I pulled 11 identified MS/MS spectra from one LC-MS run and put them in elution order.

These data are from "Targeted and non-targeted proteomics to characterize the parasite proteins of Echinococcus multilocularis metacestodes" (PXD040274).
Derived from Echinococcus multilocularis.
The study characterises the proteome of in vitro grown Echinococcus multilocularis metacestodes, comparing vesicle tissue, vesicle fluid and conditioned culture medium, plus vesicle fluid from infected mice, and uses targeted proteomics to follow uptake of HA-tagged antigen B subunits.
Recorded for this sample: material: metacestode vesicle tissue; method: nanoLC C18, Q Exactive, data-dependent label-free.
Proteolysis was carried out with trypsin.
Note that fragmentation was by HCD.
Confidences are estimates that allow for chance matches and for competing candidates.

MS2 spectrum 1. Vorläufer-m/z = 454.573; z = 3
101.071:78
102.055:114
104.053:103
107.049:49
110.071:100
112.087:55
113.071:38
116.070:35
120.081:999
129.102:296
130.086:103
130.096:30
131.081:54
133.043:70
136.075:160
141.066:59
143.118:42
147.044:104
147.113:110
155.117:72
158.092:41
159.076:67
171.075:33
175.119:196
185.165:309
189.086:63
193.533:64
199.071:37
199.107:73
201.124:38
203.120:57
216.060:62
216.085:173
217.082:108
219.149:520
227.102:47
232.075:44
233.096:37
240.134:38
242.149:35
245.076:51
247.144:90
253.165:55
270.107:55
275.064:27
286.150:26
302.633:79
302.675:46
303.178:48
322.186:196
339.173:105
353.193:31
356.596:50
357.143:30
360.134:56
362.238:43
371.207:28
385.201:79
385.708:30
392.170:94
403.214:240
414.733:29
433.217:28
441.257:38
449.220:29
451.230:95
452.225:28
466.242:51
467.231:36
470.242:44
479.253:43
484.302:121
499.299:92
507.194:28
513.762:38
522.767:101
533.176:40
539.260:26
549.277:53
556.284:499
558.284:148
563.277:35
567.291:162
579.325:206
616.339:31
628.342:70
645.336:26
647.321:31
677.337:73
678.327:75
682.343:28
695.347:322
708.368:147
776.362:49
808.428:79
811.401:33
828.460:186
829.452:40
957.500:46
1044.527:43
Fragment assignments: y1 147.11, y3 362.24, y4 499.30, y5 628.34, y7 828.46, y7++ 414.73, y8 957.50, y8++ 479.25, y9 1044.53, y9++ 522.77, y10++ 558.28, b2 247.14, y1-H2O 129.10, y1-NH3 130.09, y8-H2O++ 470.24, y9-H2O++ 513.76, y10-H2O++ 549.28, a2 219.15, internal HSK 353.19, imm E 102.06, imm H 110.07, imm F 120.08
Possible peptides: {"FVASESLEHSKK": "high, 99%"}
Apparently also in the isolation window: VLQTYQR (2+, m/z 454.25): y1 175.12, y2 303.18, y3 466.24, y4 567.29, y5 695.35, y6 808.43

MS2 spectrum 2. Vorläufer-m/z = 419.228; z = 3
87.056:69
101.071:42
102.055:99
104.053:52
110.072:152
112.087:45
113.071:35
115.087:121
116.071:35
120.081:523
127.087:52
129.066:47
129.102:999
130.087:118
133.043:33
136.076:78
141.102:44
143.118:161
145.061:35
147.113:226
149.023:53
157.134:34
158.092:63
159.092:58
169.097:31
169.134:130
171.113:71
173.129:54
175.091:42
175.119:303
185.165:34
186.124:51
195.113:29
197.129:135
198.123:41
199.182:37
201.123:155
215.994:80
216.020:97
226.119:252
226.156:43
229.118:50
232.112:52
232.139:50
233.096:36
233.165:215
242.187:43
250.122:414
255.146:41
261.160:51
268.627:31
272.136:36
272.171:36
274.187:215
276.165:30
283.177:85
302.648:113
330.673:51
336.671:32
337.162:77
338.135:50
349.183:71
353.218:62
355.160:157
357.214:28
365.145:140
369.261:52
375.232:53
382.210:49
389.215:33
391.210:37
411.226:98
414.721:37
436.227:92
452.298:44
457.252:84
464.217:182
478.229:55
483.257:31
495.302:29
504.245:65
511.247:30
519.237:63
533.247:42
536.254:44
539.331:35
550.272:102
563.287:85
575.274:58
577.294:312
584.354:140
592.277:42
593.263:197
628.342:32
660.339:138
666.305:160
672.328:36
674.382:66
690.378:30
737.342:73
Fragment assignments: y1 175.12, y2 274.19, y3 389.22, y3++ 195.11, y4 504.25, y5 575.27, y6 672.33, y6++ 336.67, b3 369.26, b5 584.35, y1-NH3 158.09, b2-NH3++ 127.09, b4-H2O 452.30, precursor++ 628.34, imm N 87.06, imm R-NH3 112.09
Possible peptides: {"RLVTNPADDVR": "fairly high, 90%"}

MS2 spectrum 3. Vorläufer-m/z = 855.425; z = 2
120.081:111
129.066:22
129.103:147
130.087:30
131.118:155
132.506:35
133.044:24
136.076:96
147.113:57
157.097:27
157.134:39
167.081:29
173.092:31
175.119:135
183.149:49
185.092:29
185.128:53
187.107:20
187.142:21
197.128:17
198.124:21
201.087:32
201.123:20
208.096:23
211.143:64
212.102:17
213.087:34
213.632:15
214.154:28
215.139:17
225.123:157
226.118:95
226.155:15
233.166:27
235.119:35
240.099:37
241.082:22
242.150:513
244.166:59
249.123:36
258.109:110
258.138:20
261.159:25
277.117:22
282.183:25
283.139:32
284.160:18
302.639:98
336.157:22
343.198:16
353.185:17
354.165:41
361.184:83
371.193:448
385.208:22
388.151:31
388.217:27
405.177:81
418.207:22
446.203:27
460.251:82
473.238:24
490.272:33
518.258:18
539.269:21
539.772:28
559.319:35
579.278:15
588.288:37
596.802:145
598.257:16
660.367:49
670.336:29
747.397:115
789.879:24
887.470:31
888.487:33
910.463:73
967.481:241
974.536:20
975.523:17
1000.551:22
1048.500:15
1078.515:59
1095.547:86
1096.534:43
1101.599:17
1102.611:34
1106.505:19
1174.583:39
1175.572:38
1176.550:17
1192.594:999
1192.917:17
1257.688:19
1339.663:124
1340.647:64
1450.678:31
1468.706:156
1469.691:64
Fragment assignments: y1 175.12, y3 361.18, y4 460.25, y5 559.32, y6 660.37, y7 747.40, y8 910.46, y9 967.48, y10 1095.55, y11 1192.59, y11++ 596.80, y12 1339.66, y12++ 670.34, y13 1468.71, b2 242.15, b3 371.19, b4 518.26, y10-NH3 1078.52, y10-H2O++ 539.27, y11-H2O 1174.58, y11-NH3 1175.57, y11-NH3++ 588.29, y14-H2O++ 789.88, b2-NH3 225.12, b3-H2O 353.19, b3-NH3 354.17, a2 214.15, a3 343.20, internal VG-CO 129.10, internal VG 157.10, internal PQ-CO 198.12, internal TV 201.12, internal PQ 226.12, internal QE-H2O 240.10, internal EF-CO 249.12, internal QE 258.11, internal EF 277.12, internal PQG 283.14, internal VVGE 385.21, internal QEF 405.18, internal PQGY 446.20, imm F 120.08, imm Y 136.08
Possible peptides: {"IQEFPQGYSTVVGER": "high, 99%"}

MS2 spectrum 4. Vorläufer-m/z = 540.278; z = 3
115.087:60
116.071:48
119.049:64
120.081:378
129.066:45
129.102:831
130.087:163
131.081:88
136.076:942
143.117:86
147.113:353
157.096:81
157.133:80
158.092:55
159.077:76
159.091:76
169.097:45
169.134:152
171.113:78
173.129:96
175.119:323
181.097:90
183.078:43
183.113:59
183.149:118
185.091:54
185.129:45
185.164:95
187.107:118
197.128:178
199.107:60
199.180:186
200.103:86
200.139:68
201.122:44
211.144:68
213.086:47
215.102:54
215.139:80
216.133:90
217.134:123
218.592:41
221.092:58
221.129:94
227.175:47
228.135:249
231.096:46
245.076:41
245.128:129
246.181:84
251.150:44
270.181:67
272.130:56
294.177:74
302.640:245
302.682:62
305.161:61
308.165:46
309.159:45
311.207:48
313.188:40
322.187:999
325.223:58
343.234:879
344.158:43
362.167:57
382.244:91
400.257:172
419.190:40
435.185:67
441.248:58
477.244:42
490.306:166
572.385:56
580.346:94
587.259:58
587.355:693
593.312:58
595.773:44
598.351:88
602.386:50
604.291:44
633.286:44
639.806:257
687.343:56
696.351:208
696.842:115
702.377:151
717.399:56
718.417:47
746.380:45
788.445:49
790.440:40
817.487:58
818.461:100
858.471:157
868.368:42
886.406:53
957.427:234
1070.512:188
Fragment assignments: y1 175.12, y2 322.19, y4 593.31, y6++ 419.19, y9++ 604.29, y10++ 639.81, y11++ 696.35, b2 129.07, b3 228.14, y1-NH3 158.09, y2-NH3 305.16, y9-NH3++ 595.77, y11-H2O++ 687.34, a3 200.14, internal GVL 270.18, internal LAQ 313.19, imm F 120.08
Possible peptides: {"AGVLAQLEEDRDFR": "high, 99%"}
Apparently also in the isolation window: ASKLPTYGVDPFPVK (3+, m/z 540.30): y1 147.11, b2 159.08, y2 246.18, y3 343.23, b4 400.26, y4 490.31, y5 587.36, b6 598.35, y6 702.38, y8 858.47

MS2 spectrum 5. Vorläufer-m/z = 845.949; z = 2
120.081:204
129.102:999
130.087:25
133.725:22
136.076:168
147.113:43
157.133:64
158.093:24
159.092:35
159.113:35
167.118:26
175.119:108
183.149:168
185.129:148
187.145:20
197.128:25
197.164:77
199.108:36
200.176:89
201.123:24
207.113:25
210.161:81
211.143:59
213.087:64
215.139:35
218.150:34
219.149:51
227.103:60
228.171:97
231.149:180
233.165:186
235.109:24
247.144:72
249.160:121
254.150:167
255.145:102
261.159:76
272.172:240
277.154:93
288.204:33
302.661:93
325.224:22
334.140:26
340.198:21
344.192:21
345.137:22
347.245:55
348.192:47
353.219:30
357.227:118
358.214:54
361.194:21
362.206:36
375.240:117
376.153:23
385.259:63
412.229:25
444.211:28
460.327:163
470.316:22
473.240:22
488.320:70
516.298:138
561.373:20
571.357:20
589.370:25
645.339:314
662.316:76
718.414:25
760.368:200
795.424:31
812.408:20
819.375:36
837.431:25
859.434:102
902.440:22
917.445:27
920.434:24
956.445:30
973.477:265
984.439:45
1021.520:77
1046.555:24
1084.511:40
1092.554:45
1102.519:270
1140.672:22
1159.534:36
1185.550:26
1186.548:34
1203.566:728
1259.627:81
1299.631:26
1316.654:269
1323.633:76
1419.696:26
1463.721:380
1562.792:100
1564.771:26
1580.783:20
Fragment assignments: y1 175.12, y2 272.17, y3 385.26, y4 516.30, y5 645.34, y6 760.37, y7 859.43, y8 973.48, y9 1102.52, y10 1203.57, y11 1316.65, y12 1463.72, y13 1562.79, b2 228.17, b3 375.24, b4 488.32, b5 589.37, b6 718.41, b9 1046.56, y1-NH3 158.09, y2-NH3 255.15, y8-NH3 956.45, y9-H2O 1084.51, y10-H2O 1185.55, y10-NH3 1186.55, y11-NH3 1299.63, b2-H2O 210.16, b2-NH3 211.14, b3-H2O 357.23, b3-NH3 358.21, b4-H2O 470.32, b5-H2O 571.36, a2 200.18, a3 347.25, a4 460.33, a5 561.37, precursor-NH3++ 837.43, internal IT-CO 187.15, internal IT-H2O 197.13, internal IT 215.14, internal VF-CO 219.15, internal FI-CO 233.17, internal VF 247.14, internal FI 261.16, internal FIT 362.21, internal TENV 444.21, imm F 120.08
Possible peptides: {"KVFITENVDEMLPR": "high, 99%"}

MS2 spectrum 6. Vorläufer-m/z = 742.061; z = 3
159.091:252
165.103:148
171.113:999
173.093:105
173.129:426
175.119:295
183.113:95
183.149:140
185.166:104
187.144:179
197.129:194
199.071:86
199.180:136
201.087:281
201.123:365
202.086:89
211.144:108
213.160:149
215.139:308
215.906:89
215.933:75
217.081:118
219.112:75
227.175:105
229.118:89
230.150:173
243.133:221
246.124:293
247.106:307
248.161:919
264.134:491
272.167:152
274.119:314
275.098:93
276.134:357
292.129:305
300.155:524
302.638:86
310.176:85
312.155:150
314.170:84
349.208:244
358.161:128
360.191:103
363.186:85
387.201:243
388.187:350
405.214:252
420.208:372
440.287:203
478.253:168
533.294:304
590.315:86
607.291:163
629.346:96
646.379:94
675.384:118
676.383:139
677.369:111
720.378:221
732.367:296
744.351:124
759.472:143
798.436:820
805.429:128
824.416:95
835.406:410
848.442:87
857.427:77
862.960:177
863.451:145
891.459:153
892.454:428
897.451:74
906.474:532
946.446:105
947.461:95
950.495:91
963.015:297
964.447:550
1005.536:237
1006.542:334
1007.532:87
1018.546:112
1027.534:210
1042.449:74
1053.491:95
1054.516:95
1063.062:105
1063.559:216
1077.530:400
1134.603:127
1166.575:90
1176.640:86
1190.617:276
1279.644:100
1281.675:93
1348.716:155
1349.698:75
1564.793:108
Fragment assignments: y2 248.16, y3 363.19, y4 420.21, y5 533.29, y6 646.38, y14++ 798.44, y15++ 862.96, y16++ 906.47, y17++ 963.02, y18++ 1027.53, y19++ 1063.06, b2 171.11, b3 300.16, y2-H2O 230.15, y3-H2O++ 173.09, y6-NH3 629.35, internal AEL 314.17, internal EDI 358.16, y19++ M+1 1063.56
Possible peptides: {"VAELSEPLERPEDIILGDTK": "high, 99%"}
Apparently also in the isolation window: QYLLEDIEETTK (2+, m/z 741.37): b2 292.13, y3 349.21, b3 405.21, y4 478.25, y5 607.29, y6 720.38, y7 835.41, y8 964.45, y9 1077.53, y10 1190.62

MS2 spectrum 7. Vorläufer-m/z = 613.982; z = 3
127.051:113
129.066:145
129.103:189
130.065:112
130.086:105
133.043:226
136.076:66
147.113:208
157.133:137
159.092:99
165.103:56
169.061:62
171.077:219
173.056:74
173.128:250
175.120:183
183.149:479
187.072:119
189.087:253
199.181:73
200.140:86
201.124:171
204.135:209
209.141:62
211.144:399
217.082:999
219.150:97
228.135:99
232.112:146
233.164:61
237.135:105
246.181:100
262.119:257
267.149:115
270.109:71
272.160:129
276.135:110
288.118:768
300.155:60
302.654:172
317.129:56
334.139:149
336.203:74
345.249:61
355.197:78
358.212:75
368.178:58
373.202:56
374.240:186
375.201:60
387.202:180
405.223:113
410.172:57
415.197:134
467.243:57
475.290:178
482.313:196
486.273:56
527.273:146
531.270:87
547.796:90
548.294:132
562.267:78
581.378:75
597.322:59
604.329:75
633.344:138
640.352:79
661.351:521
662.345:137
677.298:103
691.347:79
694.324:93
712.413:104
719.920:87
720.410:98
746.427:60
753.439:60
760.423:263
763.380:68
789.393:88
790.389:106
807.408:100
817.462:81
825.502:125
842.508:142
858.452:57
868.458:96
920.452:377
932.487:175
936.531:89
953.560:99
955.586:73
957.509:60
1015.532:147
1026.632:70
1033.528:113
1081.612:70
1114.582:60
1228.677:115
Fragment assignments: y1 147.11, y2 204.14, y4 374.24, y5 475.29, y6 604.33, y7 661.35, y8 760.42, y9 920.45, y10 1033.53, b2 187.07, b3 334.14, b6 694.32, b7 807.41, y1-H2O 129.10, y1-NH3 130.09, y10-H2O 1015.53, b2-H2O 169.06, b4-H2O 415.20, b5-H2O 562.27, b6-NH3 677.30, b7-H2O 789.39, b7-NH3 790.39, internal GLG 228.14, internal TGL 272.16, internal C[Carbamidomethyl]VG 317.13, internal FNI 375.20, internal ILC[Carbamidomethyl]V 486.27, imm C(cam) 133.04
Possible peptides: {"EGFVFNILC[Carbamidomethyl]VGETGLGK": "high, 99%"}
Apparently also in the isolation window: TDALPLFQQLMVHVVK (3+, m/z 613.68): b2 217.08, y2 246.18, b3 288.12, y3 345.25, y4 482.31, y5 581.38, y7 825.50, y8 953.56

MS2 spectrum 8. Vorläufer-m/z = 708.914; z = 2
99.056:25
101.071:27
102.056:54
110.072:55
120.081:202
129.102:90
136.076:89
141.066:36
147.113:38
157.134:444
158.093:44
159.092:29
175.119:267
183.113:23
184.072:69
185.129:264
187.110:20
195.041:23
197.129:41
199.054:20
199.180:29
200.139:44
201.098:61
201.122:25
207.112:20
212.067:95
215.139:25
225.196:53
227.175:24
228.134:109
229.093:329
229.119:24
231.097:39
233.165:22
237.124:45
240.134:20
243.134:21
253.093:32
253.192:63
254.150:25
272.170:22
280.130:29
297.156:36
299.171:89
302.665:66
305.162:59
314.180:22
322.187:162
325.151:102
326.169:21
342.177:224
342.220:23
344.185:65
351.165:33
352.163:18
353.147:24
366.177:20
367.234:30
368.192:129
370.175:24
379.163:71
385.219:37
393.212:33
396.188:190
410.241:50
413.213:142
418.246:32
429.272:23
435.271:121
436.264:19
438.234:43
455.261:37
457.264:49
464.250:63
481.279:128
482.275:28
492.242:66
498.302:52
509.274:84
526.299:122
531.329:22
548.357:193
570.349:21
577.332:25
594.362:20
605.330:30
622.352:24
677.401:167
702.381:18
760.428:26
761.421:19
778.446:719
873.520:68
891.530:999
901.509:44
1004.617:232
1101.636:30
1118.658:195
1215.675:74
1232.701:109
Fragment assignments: y1 175.12, y2 322.19, y3 435.27, y4 548.36, y5 677.40, y6 778.45, y7 891.53, y8 1004.62, y9 1118.66, y10 1232.70, b2 185.13, b3 299.17, b4 413.21, b5 526.30, y1-NH3 158.09, y2-NH3 305.16, y3-NH3 418.25, y4-NH3 531.33, y6-NH3 761.42, y7-H2O 873.52, y9-NH3 1101.64, y10-NH3 1215.68, b4-NH3 396.19, b5-NH3 509.27, b6-NH3 622.35, a2 157.13, a4 385.22, a5 498.30, internal LT-H2O 197.13, internal LL-CO 199.18, internal LN-CO 200.14, internal NN-CO 201.10, internal LT 215.14, internal LL 227.18, internal LN 228.13, internal NN 229.09, internal TE 231.10, internal EL 243.13, internal LTE-H2O 326.17, internal LNN 342.18, internal LTE 344.19, internal LNNL 455.26, internal LLTE 457.26, imm E 102.06, imm F 120.08
Possible peptides: {"ALNNLLTELLFR": "high, 99%"}

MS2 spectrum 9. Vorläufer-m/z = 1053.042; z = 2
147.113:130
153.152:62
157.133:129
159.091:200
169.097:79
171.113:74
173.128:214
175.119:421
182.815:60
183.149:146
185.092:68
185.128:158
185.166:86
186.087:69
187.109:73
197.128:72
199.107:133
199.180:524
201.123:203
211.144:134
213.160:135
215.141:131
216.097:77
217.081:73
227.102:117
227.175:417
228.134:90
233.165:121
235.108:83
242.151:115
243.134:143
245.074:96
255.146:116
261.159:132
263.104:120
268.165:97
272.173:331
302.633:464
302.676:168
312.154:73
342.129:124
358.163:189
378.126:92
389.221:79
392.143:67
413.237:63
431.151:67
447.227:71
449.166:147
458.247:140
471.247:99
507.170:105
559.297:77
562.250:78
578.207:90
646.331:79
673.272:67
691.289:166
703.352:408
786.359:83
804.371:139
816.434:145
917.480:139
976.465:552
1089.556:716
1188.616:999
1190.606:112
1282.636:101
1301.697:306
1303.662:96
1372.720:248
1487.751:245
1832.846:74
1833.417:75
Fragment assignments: y1 175.12, y2 272.17, y3 458.25, y4 559.30, y5 646.33, y6 703.35, y7 816.43, y8 976.47, y9 1089.56, y10 1188.62, y11 1301.70, y12 1372.72, y13 1487.75, b2 227.18, b4 471.25, b7 804.37, y2-NH3 255.15, b7-H2O 786.36, a2 199.18, internal AI-CO 157.13, internal LG 171.11, internal AI 185.13, internal IV-CO 185.17, internal IV 213.16, internal LE-CO 215.14, internal ED-CO 217.08, internal DF-CO 235.11, internal LE 243.13, internal ED 245.07, internal DF 263.10, internal LED 358.16, internal DFD 378.13, internal EDF 392.14, internal DFDA 449.17, internal EDFD 507.17, imm W 159.09
Possible peptides: {"LLEDFDAIVLC[Carbamidomethyl]LGSTWPR": "high, 99%"}

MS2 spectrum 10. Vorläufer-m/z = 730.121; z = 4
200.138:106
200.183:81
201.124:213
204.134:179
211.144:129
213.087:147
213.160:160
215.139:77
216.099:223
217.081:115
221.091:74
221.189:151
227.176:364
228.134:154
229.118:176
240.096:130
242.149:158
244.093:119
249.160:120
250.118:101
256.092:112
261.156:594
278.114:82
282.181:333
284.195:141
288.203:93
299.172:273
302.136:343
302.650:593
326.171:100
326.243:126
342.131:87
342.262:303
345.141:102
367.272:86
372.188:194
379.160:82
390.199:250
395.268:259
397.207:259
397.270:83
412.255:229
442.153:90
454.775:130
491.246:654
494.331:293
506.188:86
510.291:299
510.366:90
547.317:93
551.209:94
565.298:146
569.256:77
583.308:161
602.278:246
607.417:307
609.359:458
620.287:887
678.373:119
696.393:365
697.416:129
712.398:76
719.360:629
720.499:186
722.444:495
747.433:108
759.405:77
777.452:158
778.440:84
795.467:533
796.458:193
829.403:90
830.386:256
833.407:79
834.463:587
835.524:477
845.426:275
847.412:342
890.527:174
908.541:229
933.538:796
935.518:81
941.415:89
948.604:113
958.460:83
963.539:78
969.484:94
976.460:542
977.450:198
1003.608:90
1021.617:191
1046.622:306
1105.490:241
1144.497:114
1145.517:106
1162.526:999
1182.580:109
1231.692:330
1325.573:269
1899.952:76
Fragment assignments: y2 204.13, y3 261.16, y4 390.20, y5 491.25, y6 620.29, y7 719.36, y8 847.41, y9 976.46, y10 1105.49, y11 1162.53, y12 1325.57, b3 302.14, b6 583.31, b7 696.39, b8 795.47, b9 908.54, b10 1021.62, y4-H2O 372.19, y6-H2O 602.28, y8-H2O 829.40, y8-NH3 830.39, y9-H2O 958.46, y11-H2O 1144.50, y11-NH3 1145.52, b6-H2O 565.30, b7-H2O 678.37, b8-H2O 777.45, b9-H2O 890.53, b10-H2O 1003.61, internal QV-CO 200.14, internal VE-CO 201.12, internal PL 211.14, internal DP 213.09, internal LV 213.16, internal TN 216.10, internal DT 217.08, internal YG 221.09, internal LL 227.18, internal QV 228.13, internal VE 229.12, internal IAG 242.15, internal AGD 244.09, internal NY-CO 250.12, internal NY 278.11, internal PLA 282.18, internal ALV 284.20, internal DPL 326.17, internal LVL 326.24, internal AGDT 345.14, internal TNY 379.16, internal PLAL 395.27, internal DPLA 397.21, internal PLALV 494.33, internal PLALVL 607.42
Possible peptides: {"SVDPLALVLLIAGDTNYGEEQVETEGGK": "high, 99%"}

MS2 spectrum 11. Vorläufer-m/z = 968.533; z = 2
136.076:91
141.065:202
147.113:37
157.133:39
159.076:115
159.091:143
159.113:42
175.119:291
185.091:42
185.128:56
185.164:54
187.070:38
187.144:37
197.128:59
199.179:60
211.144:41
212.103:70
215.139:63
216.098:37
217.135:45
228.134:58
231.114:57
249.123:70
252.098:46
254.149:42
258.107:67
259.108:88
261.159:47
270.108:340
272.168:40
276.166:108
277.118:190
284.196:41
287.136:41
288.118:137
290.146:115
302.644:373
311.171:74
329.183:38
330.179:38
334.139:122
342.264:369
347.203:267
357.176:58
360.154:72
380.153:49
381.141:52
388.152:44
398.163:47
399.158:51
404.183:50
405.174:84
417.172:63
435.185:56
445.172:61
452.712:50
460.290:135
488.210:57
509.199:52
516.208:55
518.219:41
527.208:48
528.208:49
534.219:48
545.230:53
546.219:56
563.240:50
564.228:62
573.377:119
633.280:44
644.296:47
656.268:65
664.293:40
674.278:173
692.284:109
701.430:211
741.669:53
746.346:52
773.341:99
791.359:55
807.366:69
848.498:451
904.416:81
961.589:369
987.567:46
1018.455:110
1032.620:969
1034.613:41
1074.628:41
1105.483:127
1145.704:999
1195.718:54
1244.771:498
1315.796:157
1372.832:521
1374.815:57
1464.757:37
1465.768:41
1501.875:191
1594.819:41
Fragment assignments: y1 175.12, y2 276.17, y3 347.20, y4 460.29, y5 573.38, y6 701.43, y7 848.50, y8 961.59, y9 1032.62, y10 1145.70, y11 1244.77, y12 1315.80, y13 1372.83, y14 1501.88, b2 159.08, b3 288.12, b4 435.19, b5 564.23, b7 692.28, b8 791.36, y3-NH3 330.18, b2-H2O 141.07, b3-H2O 270.11, b4-H2O 417.17, b5-H2O 546.22, b7-H2O 674.28, b8-H2O 773.34, a7 664.29, internal IA-CO 157.13, internal IA 185.13, internal EG 187.07, internal GAV 228.13, internal EF-CO 249.12, internal EGA 258.11, internal EF-H2O 259.11, internal LF 261.16, internal EF 277.12, internal AVI 284.20, internal FEG 334.14, internal EGAV 357.18, internal FEGA 405.17
Possible peptides: {"GTEFEGAVIALFQLLATR": "high, 99%"}